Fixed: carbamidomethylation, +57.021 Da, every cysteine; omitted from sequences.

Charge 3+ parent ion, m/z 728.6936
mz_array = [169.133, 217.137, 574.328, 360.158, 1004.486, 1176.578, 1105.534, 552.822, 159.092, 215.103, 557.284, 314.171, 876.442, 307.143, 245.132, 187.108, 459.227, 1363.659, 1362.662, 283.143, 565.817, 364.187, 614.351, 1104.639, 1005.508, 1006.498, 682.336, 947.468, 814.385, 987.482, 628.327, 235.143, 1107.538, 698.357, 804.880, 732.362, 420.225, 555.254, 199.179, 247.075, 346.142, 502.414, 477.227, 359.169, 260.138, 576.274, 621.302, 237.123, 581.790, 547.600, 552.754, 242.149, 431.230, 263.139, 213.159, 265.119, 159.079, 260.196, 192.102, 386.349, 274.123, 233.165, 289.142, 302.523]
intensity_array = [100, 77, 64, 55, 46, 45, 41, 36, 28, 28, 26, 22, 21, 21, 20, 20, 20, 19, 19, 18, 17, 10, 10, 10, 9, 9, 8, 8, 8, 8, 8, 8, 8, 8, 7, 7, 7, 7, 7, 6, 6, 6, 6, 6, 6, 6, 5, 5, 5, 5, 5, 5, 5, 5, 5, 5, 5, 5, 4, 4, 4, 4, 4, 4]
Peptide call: LMDVVYTWATGATFAHICK
Est. probability: 99%
Other possibilities: none
Modified residues: only the fixed ones | Molecular formula: C100H150N24O27S2 | Mass error: +2.1 ppm | Cleavages seen: 14 of 18 | From protein: Exosome RNA helicase MTR4 (MTREX, P42285) | Location: 966-984 | Precursor neutral mass: 2183.059 Da | Residues the ladder does not order: L1-M2, V5-Y6, T13-F14, C18-K19
What each peak is: Imm-W at 159.09; int. DV-CO at 187.11; int. DV at 215.10; a2 at 217.14; int. VY-CO at 235.14; int. YT-CO at 237.12; b2 at 245.13; int. MD at 247.08; int. VY at 263.14; int. YT at 265.12; int. IC at 274.12; y2 at 307.14; int. DVV at 314.17; int. MDV at 346.14; int. TWA at 359.17; b3 at 360.16; int. VYT at 364.19; y3 at 420.23; a4 at 431.23; b4 at 459.23; y4 at 557.28; y5 at 628.33; y13²⁺ at 732.36; y14-H2O²⁺ at 804.88; y7 at 876.44; y8 at 947.47; y9-NH3 at 987.48; y9 at 1004.49; y10 at 1105.53; y11 at 1176.58; y12 at 1362.66; y12+i at 1363.66

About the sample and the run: Organism of origin: Homo sapiens. Experimental condition: strain: LoVo. Precursor fragmentation: HCD.